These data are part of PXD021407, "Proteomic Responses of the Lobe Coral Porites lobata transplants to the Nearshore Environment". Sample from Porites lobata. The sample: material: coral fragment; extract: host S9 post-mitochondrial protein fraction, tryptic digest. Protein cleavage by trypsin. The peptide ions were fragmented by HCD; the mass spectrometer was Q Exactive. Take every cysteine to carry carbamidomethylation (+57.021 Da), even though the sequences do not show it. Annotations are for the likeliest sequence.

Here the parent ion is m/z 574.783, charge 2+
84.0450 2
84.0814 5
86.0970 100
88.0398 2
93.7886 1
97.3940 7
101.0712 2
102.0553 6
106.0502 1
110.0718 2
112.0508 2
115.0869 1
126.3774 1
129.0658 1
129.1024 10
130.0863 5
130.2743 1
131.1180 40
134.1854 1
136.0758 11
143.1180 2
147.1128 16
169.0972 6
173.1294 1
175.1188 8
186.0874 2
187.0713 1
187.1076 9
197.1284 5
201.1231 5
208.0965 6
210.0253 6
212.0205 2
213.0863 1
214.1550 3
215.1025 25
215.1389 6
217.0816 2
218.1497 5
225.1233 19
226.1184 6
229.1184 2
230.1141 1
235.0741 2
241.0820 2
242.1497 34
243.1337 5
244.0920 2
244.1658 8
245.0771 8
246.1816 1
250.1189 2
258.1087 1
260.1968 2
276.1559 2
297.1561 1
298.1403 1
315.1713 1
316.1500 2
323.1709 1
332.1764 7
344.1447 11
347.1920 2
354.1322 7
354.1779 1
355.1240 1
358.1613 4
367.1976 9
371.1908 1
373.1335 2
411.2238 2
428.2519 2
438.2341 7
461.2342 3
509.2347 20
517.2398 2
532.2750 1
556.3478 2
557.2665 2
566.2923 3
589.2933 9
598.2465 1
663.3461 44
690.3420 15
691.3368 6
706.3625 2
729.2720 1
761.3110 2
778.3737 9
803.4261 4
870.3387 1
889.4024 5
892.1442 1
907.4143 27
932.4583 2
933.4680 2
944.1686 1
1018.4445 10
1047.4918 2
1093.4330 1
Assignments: 84.0450 [E-H2O immonium] | 84.0814 [K-NH3 immonium] | 86.0970 [L/I immonium] | 88.0398 [D immonium] | 101.0712 [Q immonium] | 102.0553 [E immonium] | 129.0658 [int(AG)] | 129.1024 [y1-H2O+] | 130.0863 [y1-NH3+] | 136.0758 [Y immonium] | 147.1128 [y1+] | 213.0863 [int(DP)] | 214.1550 [a2+] | 217.0816 [int(ED-CO)] | 225.1233 [b2-NH3+] | 226.1184 [int(PQ)] | 230.1141 [int(QE-CO)] | 242.1497 [b2+] | 245.0771 [int(ED)] | 258.1087 [int(QE)] | 297.1561 [int(PQA)] | 332.1764 [y6++] | 354.1779 [int(PQAG)] | 355.1240 [int(QED-H2O)] | 367.1976 [y3+] | 371.1908 [b3+] | 373.1335 [int(QED)] | 438.2341 [y4+] | 509.2347 [y9-H2O++] | 517.2398 [int(PQAGY)] | 566.2923 [y5+] | 663.3461 [y6+] | 778.3737 [y7+] | 889.4024 [y8-H2O+] | 907.4143 [y8+] | 1018.4445 [y9-NH3+]
Peptide: LQEDPQAGYK
Confidence in the match: 99%
Formula: C50H77N13O18
Matched intensity: 59%
Organism: Porites lobata
Measured neutral mass: 1147.551 Da
Termini: one end was not made by the enzyme